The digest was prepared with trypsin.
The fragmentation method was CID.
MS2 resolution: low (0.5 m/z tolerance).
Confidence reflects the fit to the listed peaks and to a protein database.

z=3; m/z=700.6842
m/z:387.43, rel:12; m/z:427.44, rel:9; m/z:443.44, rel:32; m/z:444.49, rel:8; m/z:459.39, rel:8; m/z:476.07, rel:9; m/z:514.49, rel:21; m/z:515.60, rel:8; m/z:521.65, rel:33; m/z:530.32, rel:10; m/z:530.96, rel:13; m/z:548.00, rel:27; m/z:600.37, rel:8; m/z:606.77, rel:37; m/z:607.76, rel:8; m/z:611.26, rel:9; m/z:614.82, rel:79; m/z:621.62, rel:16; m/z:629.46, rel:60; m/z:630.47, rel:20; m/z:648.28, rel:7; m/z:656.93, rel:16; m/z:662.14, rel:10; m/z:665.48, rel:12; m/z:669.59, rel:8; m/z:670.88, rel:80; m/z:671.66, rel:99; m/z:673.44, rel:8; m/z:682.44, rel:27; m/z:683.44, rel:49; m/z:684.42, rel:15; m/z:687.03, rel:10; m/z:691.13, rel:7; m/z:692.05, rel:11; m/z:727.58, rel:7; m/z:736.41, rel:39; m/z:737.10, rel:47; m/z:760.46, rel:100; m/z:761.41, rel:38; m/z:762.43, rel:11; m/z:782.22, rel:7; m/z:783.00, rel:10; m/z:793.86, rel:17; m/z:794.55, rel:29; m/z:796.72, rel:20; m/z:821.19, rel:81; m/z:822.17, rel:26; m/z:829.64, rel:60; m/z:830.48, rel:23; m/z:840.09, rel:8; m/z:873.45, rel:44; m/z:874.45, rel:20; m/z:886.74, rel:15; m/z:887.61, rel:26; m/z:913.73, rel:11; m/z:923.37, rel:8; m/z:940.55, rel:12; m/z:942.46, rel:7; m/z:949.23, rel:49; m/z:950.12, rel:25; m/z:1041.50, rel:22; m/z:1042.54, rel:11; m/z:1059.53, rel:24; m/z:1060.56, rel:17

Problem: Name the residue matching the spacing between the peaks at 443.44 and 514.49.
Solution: Difference 71.05, in line with alanine (A) (residue mass 71.04).

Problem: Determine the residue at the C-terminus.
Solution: That is lysine (K).

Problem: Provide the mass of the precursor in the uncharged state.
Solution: Take the m/z, subtract 1.00728, multiply what remains by 3, and you get 2099.031 Da.

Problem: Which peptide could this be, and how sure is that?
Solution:
- VRPVEGGSC(cam)VWLMDAPAAGK - very strong, 99%

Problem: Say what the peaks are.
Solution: 443.44 y5, 444.49 y5 M+1, 514.49 y6, 515.60 y6 M+1, 521.65 b10++, 530.32 y10++, 629.46 y7, 630.47 y7 M+1, 670.88 b12++, 727.58 b13-H2O++, 736.41 b13++, 760.46 y8, 761.41 y8 M+1, 782.22 b8, 793.86 b14++, 829.64 b15++, 873.45 y9, 913.73 b17++, 923.37 y18++, 942.46 b9, 949.23 b18++, 1041.50 b10, 1042.54 b10 M+1, 1059.53 y10, 1060.56 y10 M+1

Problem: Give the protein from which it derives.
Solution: Glucosamine/galactosamine-6-phosphate isomerase domain-containing protein (CHLRE_08g370650v5, A0A2K3DH97), residues 306 to 325.